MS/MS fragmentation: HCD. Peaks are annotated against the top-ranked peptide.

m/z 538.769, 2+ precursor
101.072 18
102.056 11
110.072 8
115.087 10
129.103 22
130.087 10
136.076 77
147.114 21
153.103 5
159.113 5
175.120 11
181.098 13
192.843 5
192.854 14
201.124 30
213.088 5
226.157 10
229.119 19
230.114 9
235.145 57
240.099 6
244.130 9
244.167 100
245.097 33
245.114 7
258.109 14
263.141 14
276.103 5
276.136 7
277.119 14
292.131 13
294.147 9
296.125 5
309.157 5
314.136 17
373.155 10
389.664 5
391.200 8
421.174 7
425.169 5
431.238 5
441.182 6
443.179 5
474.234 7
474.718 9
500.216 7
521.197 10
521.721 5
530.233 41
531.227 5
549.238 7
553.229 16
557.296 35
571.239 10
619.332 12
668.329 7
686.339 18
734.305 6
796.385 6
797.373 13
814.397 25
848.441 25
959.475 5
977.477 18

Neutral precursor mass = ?
1075.523 Da, from (m/z − 1.00728) × 2.

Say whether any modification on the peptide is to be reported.
No, nothing to report.

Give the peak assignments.
m/z 244.167: y2
m/z 136.076: Imm-Y
m/z 235.145: a2
m/z 557.296: y5
m/z 814.397: y7
m/z 129.103: y1-H2O
m/z 147.114: y1
m/z 686.339: y6
m/z 101.072: Imm-Q
m/z 314.136: int. PTD
m/z 263.141: b2
m/z 258.109: int. QE
m/z 292.131: int. YQ
m/z 797.373: y7-NH3
m/z 102.056: Imm-E
m/z 130.087: y1-NH3
m/z 226.157: y2-H2O
m/z 230.114: int. QE-CO
m/z 391.200: b3
m/z 421.174: int. YQE
m/z 668.329: y6-H2O
m/z 796.385: y7-H2O
m/z 240.099: int. QE-H2O
m/z 296.125: int. PTD-H2O
m/z 443.179: int. EPTD
m/z 213.088: int. DP

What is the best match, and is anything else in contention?
VYQEPTDPK [secure]

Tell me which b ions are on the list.
b2 and b3.

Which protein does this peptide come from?
Furin (FURIN, P09958), residues 109 to 117.

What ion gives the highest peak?
m/z 244.167 is y2: the last 2 residues (PK), charge 1+.